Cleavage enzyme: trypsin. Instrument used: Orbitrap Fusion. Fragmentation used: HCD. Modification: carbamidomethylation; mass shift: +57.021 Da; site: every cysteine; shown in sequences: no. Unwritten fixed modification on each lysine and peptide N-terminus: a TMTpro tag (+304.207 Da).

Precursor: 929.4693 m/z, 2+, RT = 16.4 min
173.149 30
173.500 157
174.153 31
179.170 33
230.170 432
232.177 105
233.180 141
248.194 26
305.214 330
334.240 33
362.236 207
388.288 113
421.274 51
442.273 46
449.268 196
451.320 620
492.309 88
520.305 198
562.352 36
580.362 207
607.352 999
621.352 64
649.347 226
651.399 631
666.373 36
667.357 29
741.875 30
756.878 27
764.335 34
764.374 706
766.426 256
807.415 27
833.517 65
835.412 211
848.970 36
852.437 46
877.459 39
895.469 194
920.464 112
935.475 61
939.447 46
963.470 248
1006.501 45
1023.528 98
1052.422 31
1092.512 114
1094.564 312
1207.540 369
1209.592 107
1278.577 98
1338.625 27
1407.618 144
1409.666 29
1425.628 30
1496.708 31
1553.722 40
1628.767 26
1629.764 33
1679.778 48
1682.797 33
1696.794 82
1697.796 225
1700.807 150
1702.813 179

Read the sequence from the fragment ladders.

Precursor m/z 929.4693, charge 2+, neutral mass 1856.924 Da.

y series, reading in from the C-terminus, initial value water plus a proton (19.018):
y1 451.320: +432.302 = K(+304.21)
y2 580.362: +129.042 = E
y3 651.399: +71.037 = A
y4 766.426: +115.027 = D
y5 895.469: +129.043 = E
y6 1023.528: +128.059 = Q
y7 1094.564: +71.036 = A
y8 1209.592: +115.028 = D
y9 1338.625: +129.033 = E
y10 1409.666: +71.041 = A
y11 1496.708: +87.042 = S
The whole peptide (MH+) lies 361.22 above the last y ion, matching G with the terminal +304.21

b ladder from the N-terminus, baseline proton = 1.007:
b1 362.236: +361.229 = G with the terminal +304.21
b2 449.268: +87.032 = S
b3 520.305: +71.037 = A
b4 649.347: +129.042 = E
b5 764.374: +115.027 = D
b6 835.412: +71.038 = A
b7 963.470: +128.058 = Q
b8 1092.512: +129.042 = E
b9 1207.540: +115.028 = D
b10 1278.577: +71.037 = A
b11 1407.618: +129.041 = E
From the last b ion to the whole peptide (MH+ - H2O): 432.30 = K(+304.21)

Calculated mass 1856.925 Da; matched peptide GSAEDAQEDAEK.

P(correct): 99%
Identified fragments: whole tag at 305.21, a1 at 334.24, b1 at 362.24, a2 at 421.27, b2 at 449.27, y1 at 451.32, a3 at 492.31, b3 at 520.31, y2-H2O at 562.35, y2 at 580.36, a4 at 621.35, b4 at 649.35, y3 at 651.40, b5 at 764.37, y4 at 766.43, a6 at 807.42, b6 at 835.41, y5-H2O at 877.46, y5 at 895.47, prec-H2O++ at 920.46, a7 at 935.48, b7 at 963.47, y6-NH3 at 1006.50, y6 at 1023.53, b8 at 1092.51, y7 at 1094.56, b9 at 1207.54, y8 at 1209.59, b10 at 1278.58, y9 at 1338.63, b11 at 1407.62, y10 at 1409.67, y11 at 1496.71